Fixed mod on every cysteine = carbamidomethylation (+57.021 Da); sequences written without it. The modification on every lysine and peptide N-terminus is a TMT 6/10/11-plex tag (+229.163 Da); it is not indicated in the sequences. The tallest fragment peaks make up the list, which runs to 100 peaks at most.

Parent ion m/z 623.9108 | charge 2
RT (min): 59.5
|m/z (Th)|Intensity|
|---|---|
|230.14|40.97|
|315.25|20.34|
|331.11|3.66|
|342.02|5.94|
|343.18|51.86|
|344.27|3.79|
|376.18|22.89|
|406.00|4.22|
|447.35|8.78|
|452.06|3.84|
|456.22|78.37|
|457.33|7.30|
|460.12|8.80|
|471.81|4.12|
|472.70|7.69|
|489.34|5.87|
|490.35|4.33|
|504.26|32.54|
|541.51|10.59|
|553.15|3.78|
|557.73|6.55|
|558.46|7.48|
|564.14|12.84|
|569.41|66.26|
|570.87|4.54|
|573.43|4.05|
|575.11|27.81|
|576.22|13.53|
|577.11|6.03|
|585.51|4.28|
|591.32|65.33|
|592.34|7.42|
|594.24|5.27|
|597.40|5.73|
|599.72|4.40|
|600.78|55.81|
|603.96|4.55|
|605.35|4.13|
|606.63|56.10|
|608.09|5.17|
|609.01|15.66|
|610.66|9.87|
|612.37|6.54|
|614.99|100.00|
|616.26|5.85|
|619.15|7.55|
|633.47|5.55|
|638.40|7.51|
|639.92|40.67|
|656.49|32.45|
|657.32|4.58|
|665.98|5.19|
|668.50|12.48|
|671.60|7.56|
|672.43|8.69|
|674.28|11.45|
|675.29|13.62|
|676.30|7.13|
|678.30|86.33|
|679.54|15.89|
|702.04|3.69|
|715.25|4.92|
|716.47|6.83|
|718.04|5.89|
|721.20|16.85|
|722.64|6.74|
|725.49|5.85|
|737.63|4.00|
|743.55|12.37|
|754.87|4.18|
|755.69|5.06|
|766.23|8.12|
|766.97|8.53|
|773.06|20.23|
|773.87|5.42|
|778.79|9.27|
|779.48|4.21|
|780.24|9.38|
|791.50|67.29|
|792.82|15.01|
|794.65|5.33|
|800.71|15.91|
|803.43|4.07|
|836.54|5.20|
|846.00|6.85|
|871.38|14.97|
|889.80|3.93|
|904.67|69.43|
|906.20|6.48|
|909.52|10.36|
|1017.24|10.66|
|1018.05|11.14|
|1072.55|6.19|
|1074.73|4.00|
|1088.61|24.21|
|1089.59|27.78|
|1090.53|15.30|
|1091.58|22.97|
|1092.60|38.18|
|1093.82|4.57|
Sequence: LLLSSGAK [very high, 99%]
Modified residues: only the fixed ones
Molecular formula: C51[13C]8H105N11[15N]2O15
Error: +0.7 ppm
Backbone bonds with an ion: 7 of 7
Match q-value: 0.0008
Protein: Ankyrin repeat domain 29 (Ankrd29, D3YVV3)
Position in protein: 163-170
Protein's organism: Mus musculus
Identified fragments: 376.18 -> y1, 447.35 -> y2, 504.26 -> y3, 591.32 -> y4, 678.30 -> y5, 791.50 -> y6, 904.67 -> y7, 343.18 -> b1, 456.22 -> b2, 569.41 -> b3, 656.49 -> b4, 743.55 -> b5, 871.38 -> b7, 638.40 -> b4-H2O, 725.49 -> b5-H2O, 315.25 -> a1, 541.51 -> a3, 614.99 -> parent-H2O++, 457.33 -> b2 13C, 592.34 -> y4 13C, 657.32 -> b4 13C

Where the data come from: The study covers Homo sapiens and Mus musculus. The study asks how loss or mutation of the proteasome shuttle UBQLN2, linked to familial ALS/FTD, changes the proteome of mouse neural tissue. This dataset is one TMT10-plex of hippocampus from Ubqln2 knockout and wild-type littermate male mice. It was split into 12 high-pH reversed-phase fractions, each analysed by SPS-MS3. Urea lysis, reduction/alkylation, methanol-chloroform precipitation, LysC/trypsin digestion, TMT10-plex labelling, basic-pH reversed-phase fractionation (12 fractions), nanoLC C18 with SPS-MS3 on an Orbitrap Fusion. The protease here was trypsin. MS/MS fragmentation: CID. The fragment scans are low resolution (about ±0.5 m/z).